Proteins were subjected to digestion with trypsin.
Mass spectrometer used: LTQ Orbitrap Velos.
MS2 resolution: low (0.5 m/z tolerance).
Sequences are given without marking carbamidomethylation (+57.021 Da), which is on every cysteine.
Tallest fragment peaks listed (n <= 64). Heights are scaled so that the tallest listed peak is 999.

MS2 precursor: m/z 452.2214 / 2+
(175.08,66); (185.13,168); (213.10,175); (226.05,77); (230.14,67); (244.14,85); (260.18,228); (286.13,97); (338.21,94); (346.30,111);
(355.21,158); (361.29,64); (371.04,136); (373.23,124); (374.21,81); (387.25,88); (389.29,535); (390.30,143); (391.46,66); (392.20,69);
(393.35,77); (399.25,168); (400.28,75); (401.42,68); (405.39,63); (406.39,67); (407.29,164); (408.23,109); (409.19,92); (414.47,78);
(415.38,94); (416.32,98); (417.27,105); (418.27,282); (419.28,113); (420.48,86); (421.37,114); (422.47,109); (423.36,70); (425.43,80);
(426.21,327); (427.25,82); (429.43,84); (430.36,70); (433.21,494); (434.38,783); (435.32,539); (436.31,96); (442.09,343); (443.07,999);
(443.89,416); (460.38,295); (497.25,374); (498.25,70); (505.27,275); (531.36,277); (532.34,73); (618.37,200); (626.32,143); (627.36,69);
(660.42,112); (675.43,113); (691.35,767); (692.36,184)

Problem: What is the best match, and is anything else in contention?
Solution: ENEAAELK (99%)

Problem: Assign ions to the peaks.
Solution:
b2-18 226.05
b2 244.14
y2 260.18
b3-18 355.21
b3 373.23
y3 389.29
y3+i 390.30
b4-18 426.21
b4-18+i 427.25
precursor-18(2+) 443.07
y4 460.38
b5-18 497.25
y5 531.36
y5+i 532.34
b6-18 626.32
y6 660.42